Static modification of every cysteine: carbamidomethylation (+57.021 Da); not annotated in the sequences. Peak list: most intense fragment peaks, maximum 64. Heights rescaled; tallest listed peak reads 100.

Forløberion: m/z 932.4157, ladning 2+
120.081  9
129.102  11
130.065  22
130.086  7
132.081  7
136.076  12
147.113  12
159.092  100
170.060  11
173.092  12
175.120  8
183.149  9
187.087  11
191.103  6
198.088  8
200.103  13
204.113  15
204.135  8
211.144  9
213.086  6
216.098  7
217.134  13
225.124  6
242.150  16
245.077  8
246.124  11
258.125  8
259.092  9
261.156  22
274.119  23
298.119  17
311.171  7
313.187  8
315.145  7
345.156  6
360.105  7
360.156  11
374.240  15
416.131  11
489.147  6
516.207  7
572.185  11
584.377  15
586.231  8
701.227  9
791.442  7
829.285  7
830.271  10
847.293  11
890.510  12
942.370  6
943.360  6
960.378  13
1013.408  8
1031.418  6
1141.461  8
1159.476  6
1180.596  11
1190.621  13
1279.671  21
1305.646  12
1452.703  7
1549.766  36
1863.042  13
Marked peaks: 191.103 -> y2 +AT | 847.293 -> b7 | 960.378 -> b8 +L | 1031.418 -> b9 +A | 1159.476 -> b10 +Q | 173.092 -> y2-H2O | 213.086 -> b2-NH3 | 572.185 -> b5-NH3 | 701.227 -> b6-NH3 | 829.285 -> b7-H2O | 830.271 -> b7-NH3 | 942.370 -> b8-H2O | 943.360 -> b8-NH3 | 1013.408 -> b9-H2O | 1141.461 -> b10-H2O | 313.187 -> int LAQ | 345.156 -> int SWA | 360.105 -> int EDD | 489.147 -> int EDDE | 159.092 -> imm(W)
Best match: QTEDDEELAQLQSWAT
Confidence in the match: high, 90%
Monoisotopic mass: 1862.8170 Da; Precursor mass error: -0.1 ppm; Matched intensity: 32%; Bond coverage: 5 of 15; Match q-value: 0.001; Stretches of unproven order: Q1-E7, L11-W14, A15-T16

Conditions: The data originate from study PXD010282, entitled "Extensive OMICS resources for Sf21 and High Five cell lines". The study's record names Spodoptera frugiperda and Trichoplusia ni. The enzyme used for digestion was trypsin. Charge deconvolution was applied to those fragments whose charge was readable.